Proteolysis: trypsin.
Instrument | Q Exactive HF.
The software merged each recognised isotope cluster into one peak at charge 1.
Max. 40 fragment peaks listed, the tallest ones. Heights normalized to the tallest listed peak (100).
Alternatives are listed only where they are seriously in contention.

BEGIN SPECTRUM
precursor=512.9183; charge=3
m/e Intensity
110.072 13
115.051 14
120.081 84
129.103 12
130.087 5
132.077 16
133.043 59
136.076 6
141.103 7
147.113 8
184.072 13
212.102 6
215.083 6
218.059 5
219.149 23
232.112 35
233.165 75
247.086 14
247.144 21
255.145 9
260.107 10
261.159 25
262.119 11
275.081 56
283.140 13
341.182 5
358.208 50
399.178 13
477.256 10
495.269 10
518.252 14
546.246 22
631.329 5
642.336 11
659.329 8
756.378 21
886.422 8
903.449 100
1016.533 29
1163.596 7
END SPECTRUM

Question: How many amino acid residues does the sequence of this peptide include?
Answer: The peptide has 13 residues.

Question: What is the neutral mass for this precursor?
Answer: Applying (m/z − 1.00728) × 3 yields 1535.733 Da.

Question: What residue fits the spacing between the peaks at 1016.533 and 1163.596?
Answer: The residue mass of phenylalanine (F) is 147.068, which matches the gap of 147.063.

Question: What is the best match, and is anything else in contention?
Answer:
* GGC(+57.02)VFIFNFHPNK (confidence 0.99)

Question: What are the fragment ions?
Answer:
110.072: imm(H)
115.051: b2+
120.081: imm(F)
129.103: y1-H2O+
130.087: y1-NH3+
133.043: imm(C(cam))
147.113: y1+
212.102: internal PN
218.059: internal GC(+57.02)
219.149: internal VF-CO
232.112: internal C(+57.02)V-CO
247.086: a3+
247.144: internal VF
260.107: internal C(+57.02)V
261.159: y2+
262.119: internal FN
275.081: b3+
341.182: y3-NH3+
358.208: y3+
399.178: internal NFH
477.256: y4-H2O+
495.269: y4+
546.246: internal FNFH
642.336: y5+
756.378: y6+
886.422: y7-NH3+
903.449: y7+
1016.533: y8+
1163.596: y9+